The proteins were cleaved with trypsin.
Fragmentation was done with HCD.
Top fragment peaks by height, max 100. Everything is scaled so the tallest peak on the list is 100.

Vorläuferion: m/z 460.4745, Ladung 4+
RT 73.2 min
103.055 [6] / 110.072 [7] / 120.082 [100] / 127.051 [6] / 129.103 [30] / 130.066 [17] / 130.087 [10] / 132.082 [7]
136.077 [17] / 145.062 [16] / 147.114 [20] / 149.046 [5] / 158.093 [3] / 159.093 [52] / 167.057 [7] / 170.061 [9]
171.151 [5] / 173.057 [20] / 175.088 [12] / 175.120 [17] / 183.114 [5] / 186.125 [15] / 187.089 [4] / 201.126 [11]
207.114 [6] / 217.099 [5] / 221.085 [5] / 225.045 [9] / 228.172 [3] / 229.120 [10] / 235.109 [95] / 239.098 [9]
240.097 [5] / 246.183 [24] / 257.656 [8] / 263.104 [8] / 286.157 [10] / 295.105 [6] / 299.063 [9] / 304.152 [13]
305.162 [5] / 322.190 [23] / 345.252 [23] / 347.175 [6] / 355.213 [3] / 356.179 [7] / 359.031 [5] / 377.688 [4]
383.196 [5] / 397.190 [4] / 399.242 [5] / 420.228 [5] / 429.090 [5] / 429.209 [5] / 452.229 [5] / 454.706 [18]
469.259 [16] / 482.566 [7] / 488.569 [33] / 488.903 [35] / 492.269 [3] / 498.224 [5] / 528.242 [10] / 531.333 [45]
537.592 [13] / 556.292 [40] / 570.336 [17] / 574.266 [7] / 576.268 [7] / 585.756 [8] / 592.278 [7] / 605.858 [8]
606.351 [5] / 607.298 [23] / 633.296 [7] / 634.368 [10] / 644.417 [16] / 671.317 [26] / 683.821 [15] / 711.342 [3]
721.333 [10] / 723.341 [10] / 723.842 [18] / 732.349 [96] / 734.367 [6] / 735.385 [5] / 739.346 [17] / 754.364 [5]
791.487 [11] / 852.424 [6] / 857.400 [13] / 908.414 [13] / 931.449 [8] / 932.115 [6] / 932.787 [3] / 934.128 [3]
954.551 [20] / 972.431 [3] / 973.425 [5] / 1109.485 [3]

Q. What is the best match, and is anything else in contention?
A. {"IDFPTRHDWDSFFR": 0.99}

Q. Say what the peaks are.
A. imm H at 110.072, imm F at 120.082, y1-NH3 at 158.093, imm W at 159.093, y1 at 175.120, a2 at 201.126, b2 at 229.120, y2-NH3 at 305.162, y2 at 322.190, internal PTR at 355.213, y3-NH3 at 452.229, y3 at 469.259, y11(3+) at 488.569, y11(3+) isotope at 488.903, internal PTRH at 492.269, y12(3+) at 537.592, y4 at 556.292, b9-NH3(2+) at 576.268, internal PTRHD at 607.298, y9(2+) at 633.296, y5 at 671.317, y10(2+) at 683.821, y11-H2O(2+) at 723.341, y11-NH3(2+) at 723.842, y11(2+) at 732.349, y6 at 857.400, y7 at 972.431, y8 at 1109.485

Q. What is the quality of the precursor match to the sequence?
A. Calculation gives m/z 460.4707, hence an error of +8.3 ppm.

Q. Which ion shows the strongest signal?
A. Identity of m/z 120.082: imm F - the immonium ion of phenylalanine.

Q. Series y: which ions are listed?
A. y1, y2, y3, y4, y5, y6, y7, y8, y9, y10, y11 and y12.

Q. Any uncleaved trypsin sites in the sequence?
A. 1, located after R6.